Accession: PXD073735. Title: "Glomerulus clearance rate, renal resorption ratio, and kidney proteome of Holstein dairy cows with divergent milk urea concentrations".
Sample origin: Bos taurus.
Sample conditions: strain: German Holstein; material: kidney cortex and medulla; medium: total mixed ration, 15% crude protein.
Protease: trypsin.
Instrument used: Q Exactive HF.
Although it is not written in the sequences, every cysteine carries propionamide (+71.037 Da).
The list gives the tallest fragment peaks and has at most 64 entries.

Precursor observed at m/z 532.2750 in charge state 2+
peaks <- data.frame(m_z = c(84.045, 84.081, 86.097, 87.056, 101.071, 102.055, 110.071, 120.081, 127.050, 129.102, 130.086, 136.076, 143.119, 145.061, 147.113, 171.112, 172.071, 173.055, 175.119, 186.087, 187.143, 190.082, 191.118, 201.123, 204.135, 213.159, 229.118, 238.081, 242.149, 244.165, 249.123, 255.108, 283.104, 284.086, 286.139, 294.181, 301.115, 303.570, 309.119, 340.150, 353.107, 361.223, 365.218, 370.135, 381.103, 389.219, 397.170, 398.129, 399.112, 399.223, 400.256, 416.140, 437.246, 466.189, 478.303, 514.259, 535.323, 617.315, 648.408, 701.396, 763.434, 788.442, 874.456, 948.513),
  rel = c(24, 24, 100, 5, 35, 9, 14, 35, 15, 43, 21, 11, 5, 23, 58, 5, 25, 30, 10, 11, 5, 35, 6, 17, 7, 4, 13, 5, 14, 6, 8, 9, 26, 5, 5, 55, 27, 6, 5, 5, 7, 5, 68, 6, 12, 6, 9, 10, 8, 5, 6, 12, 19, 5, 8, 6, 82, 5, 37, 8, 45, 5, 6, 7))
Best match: N[+0.9840]GQDLGIAFK
Match probability: 98%
Calculated mass: 1062.5346 Da
Precursor error: +0.8 ppm
Bond coverage: 9 of 9
Protein's organism: Bos taurus
Precursor neutral mass: 1062.535 Da
Fragment annotation: y1+ 147.113 | y2+ 294.181 | y3+ 365.218 | y4+ 478.303 | y5+ 535.323 | y6+ 648.408 | y7+ 763.434 | y9+ 948.513 | b2+ 173.055 | b3+ 301.115 | b4+ 416.140 | y1-H2O+ 129.102 | y1-NH3+ 130.086 | y8-H2O++ 437.246 | b3-H2O+ 283.104 | b3-NH3+ 284.086 | b4-H2O+ 398.129 | b4-NH3+ 399.112 | a2+ 145.061 | int(LG-CO) 143.119 | int(LG) 171.112 | int(GQ) 186.087 | int(DL-CO) 201.123 | int(DL) 229.118 | int(GIA) 242.149 | int(DLG) 286.139 | int(GIAF) 389.219 | int(DLGI) 399.223 | imm(Q-NH3) 84.045 | imm(K-NH3) 84.081 | imm(L/I) 86.097 | imm(Q) 101.071 | imm(F) 120.081